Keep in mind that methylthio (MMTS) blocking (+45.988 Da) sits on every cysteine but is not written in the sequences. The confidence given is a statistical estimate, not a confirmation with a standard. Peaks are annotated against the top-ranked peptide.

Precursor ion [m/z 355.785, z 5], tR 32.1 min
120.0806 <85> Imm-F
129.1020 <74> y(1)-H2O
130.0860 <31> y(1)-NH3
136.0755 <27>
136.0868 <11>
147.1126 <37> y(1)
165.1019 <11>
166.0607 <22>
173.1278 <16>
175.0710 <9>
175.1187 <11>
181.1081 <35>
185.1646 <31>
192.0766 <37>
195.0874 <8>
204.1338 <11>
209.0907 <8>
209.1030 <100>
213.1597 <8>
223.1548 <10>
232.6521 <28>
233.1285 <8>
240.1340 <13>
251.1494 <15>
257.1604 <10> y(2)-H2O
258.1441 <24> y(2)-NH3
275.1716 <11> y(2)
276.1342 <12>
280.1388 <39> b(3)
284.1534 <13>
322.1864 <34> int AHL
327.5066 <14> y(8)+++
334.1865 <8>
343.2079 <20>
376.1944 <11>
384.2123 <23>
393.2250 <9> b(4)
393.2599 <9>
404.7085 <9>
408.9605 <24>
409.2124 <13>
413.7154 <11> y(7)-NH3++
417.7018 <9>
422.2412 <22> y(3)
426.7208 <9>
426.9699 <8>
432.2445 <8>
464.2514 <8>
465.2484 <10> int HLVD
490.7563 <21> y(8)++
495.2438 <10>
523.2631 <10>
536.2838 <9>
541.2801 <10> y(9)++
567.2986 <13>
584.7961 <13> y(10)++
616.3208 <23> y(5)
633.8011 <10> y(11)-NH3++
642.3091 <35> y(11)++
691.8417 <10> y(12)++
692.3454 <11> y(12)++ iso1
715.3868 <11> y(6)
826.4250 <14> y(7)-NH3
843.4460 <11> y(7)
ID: AAHLVDSTHQVGHFQK, 98%
Modifications: none
Formula: C78H119N25O23
Monoisotopic mass: 1773.8911 Da
Explained intensity: 47%
Order taken from the database: A1-H3, G12-H13

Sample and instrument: The sample was taken from Marchantia polymorpha. Protease used: trypsin. Peptides were fragmented with HCD and the spectra were recorded on Orbitrap Exploris 480.